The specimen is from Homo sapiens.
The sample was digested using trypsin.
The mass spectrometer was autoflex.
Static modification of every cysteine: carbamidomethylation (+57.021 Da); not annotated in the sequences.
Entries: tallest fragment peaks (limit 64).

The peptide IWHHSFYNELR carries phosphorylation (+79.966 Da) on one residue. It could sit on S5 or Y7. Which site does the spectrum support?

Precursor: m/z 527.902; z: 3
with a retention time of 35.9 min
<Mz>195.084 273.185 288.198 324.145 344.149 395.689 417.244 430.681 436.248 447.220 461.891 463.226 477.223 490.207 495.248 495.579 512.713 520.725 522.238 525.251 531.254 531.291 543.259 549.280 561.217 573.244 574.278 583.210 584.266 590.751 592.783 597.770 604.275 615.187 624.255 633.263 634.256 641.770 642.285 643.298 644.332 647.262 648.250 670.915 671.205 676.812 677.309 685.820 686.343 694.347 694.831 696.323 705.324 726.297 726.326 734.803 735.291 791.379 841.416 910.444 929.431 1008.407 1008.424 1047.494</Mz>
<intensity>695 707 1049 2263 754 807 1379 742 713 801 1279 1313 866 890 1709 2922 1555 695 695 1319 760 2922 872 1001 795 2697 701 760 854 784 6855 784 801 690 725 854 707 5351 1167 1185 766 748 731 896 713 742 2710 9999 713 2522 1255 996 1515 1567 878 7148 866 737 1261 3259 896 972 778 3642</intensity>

On the basis of y5 at 694.347 and y6 at 841.416, the site that fits is S5, not Y7. The peptide is IWHHS(ph)FYNELR, with the modification on S5.

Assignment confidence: 99%
Assignments: y2 288.20, y3 417.24, y4 531.29, y5 694.35, y6 841.42, y7 1008.42, y8²⁺ 573.24, y9²⁺ 641.77, y10²⁺ 734.80, y10³⁺ 490.21, b4 574.28, y5-NH3 677.31, y7-H3PO4 910.44, y8-H3PO4 1047.49, y9-H3PO4²⁺ 592.78, y9-NH3²⁺ 633.26, y10-H3PO4²⁺ 685.82, y10-NH3²⁺ 726.30, b5-H3PO4 643.30, b6-H3PO4²⁺ 395.69, b7-H3PO4²⁺ 477.22, prec-H3PO4³⁺ 495.25, prec-NH3³⁺ 522.24, WH internal 324.15, prec-H3PO4³⁺+i 495.58